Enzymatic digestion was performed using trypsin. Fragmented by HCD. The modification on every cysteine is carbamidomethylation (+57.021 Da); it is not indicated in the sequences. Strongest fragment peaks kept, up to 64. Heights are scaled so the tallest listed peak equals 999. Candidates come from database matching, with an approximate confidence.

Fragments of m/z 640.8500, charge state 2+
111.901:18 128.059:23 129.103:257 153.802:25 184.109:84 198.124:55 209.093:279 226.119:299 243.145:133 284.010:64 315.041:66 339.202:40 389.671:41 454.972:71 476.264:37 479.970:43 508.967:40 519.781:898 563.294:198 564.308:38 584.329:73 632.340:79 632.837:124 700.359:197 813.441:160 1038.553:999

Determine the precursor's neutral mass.
Using (m/z − 1.00728) × 2, the mass is 1279.685 Da.

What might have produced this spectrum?
NKPQLHSMVAR (0.99)

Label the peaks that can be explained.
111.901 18 ?
128.059 23 ?
129.103 257 ?
153.802 25 ?
184.109 84 ?
198.124 55 ?
209.093 279 ?
226.119 299 b2-NH3
243.145 133 b2
284.010 64 ?
315.041 66 ?
339.202 40 PQL internal
389.671 41 ?
454.972 71 ?
476.264 37 y4
479.970 43 ?
508.967 40 ?
519.781 898 y9^2
563.294 198 y5
564.308 38 b5-NH3
584.329 73 ?
632.340 79 precursor-NH3^2
632.837 124 ?
700.359 197 y6
813.441 160 y7
1038.553 999 y9

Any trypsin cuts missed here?
No site was missed.

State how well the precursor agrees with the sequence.
That is an error of +2.7 ppm, since the calculated m/z is 640.8482.

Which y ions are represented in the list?
y4, y5, y6, y7 and y9.